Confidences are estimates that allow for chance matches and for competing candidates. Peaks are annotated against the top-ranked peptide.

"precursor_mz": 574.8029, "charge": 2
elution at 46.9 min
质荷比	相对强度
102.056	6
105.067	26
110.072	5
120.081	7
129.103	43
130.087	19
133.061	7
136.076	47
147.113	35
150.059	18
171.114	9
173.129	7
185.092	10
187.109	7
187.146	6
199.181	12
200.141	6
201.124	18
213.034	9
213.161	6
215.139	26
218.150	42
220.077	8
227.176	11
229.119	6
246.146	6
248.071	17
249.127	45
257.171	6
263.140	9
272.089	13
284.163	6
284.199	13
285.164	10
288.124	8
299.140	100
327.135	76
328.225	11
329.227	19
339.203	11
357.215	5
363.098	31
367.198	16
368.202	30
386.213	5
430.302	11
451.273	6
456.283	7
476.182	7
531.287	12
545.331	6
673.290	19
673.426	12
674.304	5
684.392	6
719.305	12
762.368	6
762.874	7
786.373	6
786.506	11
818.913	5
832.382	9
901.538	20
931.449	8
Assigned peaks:
129.103,y1-18
130.087,y1-17
147.113,y1
200.141,y2-18
201.124,y2-17
218.150,y2
220.077,a2
248.071,b2
284.199,internal-LVA
357.215,internal-DLK
363.098,b3
430.302,y4
451.273,y8(2+)
456.283,internal-KDLV
476.182,b4
531.287,y9(2+)
545.331,y5
673.426,y6
719.305,b6
786.506,y7
832.382,b7
901.538,y8
931.449,b8
Peptide call: SC[Carbamidomethyl]DLKDLVAK
Certainty: 99%
Not ruled out: none
Modified residues: carbamidomethylation on C2
Chemical formula: C48H85N13O17S
Mass error: +0.5 ppm
Share of listed intensity explained: 36%
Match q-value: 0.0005
Peptide ends: one end was not made by the enzyme
Residues the ladder does not order: none

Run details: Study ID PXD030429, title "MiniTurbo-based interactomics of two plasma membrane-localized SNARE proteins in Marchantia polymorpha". Taxon: Marchantia polymorpha. Enzyme used for proteolysis: trypsin. The instrument in this experiment was Q Exactive; ions were fragmented by HCD.